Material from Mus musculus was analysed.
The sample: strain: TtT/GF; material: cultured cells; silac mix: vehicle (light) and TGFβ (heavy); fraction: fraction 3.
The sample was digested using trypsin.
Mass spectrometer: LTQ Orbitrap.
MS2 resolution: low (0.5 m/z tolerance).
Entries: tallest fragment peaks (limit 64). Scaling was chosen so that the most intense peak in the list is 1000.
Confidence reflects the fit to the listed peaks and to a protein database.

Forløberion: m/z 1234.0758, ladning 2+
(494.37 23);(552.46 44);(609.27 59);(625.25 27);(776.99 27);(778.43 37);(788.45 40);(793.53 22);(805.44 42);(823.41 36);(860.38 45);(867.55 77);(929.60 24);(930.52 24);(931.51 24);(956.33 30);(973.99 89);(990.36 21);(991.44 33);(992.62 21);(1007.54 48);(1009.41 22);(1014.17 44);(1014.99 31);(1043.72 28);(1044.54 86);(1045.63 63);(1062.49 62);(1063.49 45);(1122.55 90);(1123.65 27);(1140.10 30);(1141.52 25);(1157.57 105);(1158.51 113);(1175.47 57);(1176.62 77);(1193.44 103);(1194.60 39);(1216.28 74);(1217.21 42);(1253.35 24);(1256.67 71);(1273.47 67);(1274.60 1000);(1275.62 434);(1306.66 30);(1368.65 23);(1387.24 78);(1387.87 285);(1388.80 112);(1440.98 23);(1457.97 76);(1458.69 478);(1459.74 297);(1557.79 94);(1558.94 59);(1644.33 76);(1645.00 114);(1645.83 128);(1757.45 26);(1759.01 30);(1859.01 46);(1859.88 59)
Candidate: YSNEDTLSVALPYFWEHFDK[Label:13C(6)]
Conf.: very strong
PTMs: a heavy SILAC label on K20; Theoretical neutral mass: 2466.1475 Da; Mass error: -4.2 ppm; Source protein: Elongation factor 1-gamma (Eef1g, Q9D8N0); Organism: Mus musculus; Precursor neutral mass: 2466.137 Da; Order not shown by the fragments: Y1-E4, T6-L7, P12-F14, W15-E16, H17-D19
Ion assignments: 494.37: b4 | 552.46: y4 | 609.27: b5 | 805.44: b7-H2O | 823.41: b7 | 867.55: y6 | 991.44: b9-H2O | 1009.41: b9 | 1062.49: b10-H2O | 1158.51: b19^2 | 1175.47: b11-H2O | 1176.62: b11-NH3 | 1193.44: b11 | 1194.60: b11 iso1 | 1256.67: y9-H2O | 1273.47: b12-NH3 | 1274.60: y9 | 1275.62: y9 iso1 | 1387.87: y10 | 1388.80: y10 iso1 | 1458.69: y11 | 1459.74: y11 iso1 | 1557.79: y12 | 1558.94: y12 iso1 | 1645.00: y13 | 1645.83: y13 iso1 | 1859.01: y15 | 1859.88: y15 iso1